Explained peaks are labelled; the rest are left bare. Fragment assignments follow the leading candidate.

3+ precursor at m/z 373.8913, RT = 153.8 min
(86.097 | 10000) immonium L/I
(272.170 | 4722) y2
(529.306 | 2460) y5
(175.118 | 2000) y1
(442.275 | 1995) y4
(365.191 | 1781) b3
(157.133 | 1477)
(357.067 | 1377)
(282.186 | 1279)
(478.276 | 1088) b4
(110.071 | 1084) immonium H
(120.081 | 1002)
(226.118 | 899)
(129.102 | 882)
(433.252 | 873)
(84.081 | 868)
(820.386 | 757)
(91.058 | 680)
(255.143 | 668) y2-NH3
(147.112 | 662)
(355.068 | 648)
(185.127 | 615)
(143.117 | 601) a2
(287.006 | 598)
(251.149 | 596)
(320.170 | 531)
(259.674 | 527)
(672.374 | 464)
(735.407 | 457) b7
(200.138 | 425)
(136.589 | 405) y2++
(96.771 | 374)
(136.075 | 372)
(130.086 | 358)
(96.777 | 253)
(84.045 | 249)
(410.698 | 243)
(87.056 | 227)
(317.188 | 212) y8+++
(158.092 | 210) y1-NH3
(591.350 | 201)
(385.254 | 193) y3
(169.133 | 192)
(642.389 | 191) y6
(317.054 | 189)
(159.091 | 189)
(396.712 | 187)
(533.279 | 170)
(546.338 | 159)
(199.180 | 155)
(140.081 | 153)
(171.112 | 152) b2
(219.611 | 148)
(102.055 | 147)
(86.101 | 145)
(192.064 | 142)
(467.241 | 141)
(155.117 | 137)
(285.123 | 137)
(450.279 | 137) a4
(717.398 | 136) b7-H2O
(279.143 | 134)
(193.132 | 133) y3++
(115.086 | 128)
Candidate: GLH[Carbamidomethyl]LLSGLPR (uncertain) or [Carbamidomethyl]-GLHLLSGLPR (outside chance)
The peaks do not settle the modification site.
Precursor neutral mass: 1118.652 Da

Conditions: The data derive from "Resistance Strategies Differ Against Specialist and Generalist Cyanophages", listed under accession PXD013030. Sample conditions: organism: Synechococcus; treatment: cyanophage infection. Digestion enzyme: trypsin. Precursors were fragmented using HCD; instrument: Q Exactive.